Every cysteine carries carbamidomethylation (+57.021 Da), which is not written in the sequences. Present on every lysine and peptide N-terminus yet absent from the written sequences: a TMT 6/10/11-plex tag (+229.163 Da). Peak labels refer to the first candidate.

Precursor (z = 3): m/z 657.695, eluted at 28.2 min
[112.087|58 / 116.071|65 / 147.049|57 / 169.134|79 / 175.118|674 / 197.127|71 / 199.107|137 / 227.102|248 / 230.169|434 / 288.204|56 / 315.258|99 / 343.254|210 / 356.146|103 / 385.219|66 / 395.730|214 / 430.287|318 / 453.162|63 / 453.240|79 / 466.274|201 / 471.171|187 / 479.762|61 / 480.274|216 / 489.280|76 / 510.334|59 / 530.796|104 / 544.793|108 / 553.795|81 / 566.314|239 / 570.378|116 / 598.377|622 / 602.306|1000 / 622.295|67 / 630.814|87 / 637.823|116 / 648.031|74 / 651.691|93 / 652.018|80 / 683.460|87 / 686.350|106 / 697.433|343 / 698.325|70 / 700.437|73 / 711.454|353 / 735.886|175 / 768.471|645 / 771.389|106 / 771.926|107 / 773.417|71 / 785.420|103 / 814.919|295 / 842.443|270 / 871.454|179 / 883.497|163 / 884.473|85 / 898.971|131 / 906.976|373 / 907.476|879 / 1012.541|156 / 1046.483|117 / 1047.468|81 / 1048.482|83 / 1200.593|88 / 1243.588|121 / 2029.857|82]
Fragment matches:
* 112.087 = imm(R-NH3)
* 175.118 = y1
* 230.169 = tag ion
* 288.204 = y2
* 315.258 = a1
* 343.254 = b1
* 385.219 = y3-NH3
* 430.287 = b2
* 570.378 = a4
* 598.377 = b4
* 622.295 = y11-NH3++
* 630.814 = y11++
* 651.691 = precursor-H2O+++
* 652.018 = precursor-NH3+++
* 683.460 = a5
* 697.433 = y6
* 711.454 = b5
* 768.471 = y7
* 771.389 = y14++
* 814.919 = y15++
* 883.497 = y8
* 1012.541 = y9
* 1243.588 = y11-NH3
Rank 1: LSPALPEEDAPVVNIR plus a sodium ion in place of a proton (+21.982 Da), site not determined
Chance of being right: 0.90
From protein: Transketolase (TKT, F1P1A5)

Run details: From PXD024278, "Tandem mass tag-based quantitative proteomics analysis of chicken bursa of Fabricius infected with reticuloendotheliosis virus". The sample comes from Gallus gallus. Conditions of this sample: strain: specific-pathogen-free chicken; material: bursa of Fabricius; fraction: 8. Protein cleavage by trypsin. Instrument used: Q Exactive Plus. Fragmentation used: HCD.